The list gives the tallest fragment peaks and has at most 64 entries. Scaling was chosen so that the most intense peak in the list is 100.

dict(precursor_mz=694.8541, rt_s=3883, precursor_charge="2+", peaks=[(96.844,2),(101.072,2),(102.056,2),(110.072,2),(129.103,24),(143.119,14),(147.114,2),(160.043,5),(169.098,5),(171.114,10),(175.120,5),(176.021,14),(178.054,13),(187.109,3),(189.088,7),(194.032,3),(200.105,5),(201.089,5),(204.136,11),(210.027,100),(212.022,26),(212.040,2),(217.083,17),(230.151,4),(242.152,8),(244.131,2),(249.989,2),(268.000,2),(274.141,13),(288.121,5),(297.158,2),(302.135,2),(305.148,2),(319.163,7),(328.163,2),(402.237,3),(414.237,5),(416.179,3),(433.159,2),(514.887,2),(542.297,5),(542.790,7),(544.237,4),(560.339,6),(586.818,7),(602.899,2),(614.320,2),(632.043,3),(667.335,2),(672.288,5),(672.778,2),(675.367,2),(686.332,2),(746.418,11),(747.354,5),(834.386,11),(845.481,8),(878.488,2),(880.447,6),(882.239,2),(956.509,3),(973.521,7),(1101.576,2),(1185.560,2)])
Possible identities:
- SEAQQVADKLDGK | very high, 99%
PTMs: none; Calculated monoisotopic mass: 1387.6943 Da; Matched intensity: 35%; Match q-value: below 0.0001; Observed mass: 1387.694 Da; Residues whose order the peaks leave open: S1-E2, K9-L10
Ions assigned:
* 129.103 = y1-H2O
* 217.083 = b2
* 204.136 = y2
* 746.418 = y7
* 845.481 = y8
* 189.088 = a2
* 586.818 = y11^2
* 319.163 = y3
* 973.521 = y9
* 542.790 = y10-NH3^2
* 560.339 = y5
* 542.297 = y10-H2O^2
* 288.121 = b3
* 414.237 = y4-H2O
* 544.237 = b5
* 416.179 = b4
* 956.509 = y9-NH3
* 187.109 = y2-NH3
* 686.332 = prec-NH3^2
* 302.135 = y3-NH3
* 147.114 = y1
* 1185.560 = b11
* 102.056 = immonium E
* 1101.576 = y10
* 675.367 = y6
* 101.072 = immonium Q
* 328.163 = int(AQQ)

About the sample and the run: Enzymatic digestion was performed using trypsin. Instrument of acquisition: Q Exactive.